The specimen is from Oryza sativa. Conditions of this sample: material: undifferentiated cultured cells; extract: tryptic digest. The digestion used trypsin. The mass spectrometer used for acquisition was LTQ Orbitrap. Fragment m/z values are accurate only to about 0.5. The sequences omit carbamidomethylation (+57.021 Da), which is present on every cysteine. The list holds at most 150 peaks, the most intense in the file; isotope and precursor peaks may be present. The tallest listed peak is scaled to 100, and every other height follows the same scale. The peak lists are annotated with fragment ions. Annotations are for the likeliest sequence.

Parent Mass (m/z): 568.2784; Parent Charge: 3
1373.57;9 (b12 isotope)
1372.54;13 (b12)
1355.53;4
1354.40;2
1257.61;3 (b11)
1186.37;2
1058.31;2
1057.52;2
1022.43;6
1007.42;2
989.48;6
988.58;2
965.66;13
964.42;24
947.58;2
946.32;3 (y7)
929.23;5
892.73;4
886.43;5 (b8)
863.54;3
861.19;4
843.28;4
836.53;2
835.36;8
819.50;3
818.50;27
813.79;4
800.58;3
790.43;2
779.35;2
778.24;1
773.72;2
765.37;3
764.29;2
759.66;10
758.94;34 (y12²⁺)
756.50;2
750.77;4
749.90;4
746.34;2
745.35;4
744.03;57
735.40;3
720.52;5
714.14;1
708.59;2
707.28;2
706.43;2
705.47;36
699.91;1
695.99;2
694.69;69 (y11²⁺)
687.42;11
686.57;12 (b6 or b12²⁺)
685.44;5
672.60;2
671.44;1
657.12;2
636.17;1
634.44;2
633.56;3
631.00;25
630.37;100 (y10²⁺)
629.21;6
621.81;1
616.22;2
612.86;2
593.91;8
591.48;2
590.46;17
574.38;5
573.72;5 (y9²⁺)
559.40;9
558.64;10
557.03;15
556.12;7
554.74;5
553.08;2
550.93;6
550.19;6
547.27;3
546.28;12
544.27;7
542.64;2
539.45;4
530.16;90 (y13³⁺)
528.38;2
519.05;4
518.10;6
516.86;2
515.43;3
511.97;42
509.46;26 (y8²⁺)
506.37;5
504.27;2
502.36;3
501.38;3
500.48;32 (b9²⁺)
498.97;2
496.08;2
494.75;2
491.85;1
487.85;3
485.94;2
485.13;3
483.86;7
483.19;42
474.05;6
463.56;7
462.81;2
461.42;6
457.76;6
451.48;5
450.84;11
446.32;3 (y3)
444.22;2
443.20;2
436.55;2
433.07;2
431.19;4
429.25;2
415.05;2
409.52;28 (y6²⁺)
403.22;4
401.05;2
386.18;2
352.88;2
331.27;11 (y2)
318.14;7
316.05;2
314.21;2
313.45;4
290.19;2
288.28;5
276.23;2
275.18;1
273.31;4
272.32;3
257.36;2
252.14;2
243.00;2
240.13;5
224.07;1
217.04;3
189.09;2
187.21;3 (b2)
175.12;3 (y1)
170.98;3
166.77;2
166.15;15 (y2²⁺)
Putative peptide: DAEKIEAELEEDRR
Estimated confidence: 99%
Alternatives: none
Modifications: none; Theoretical neutral mass: 1701.8170 Da; Bonds covered: 12 of 13; Observed mass: 1701.813 Da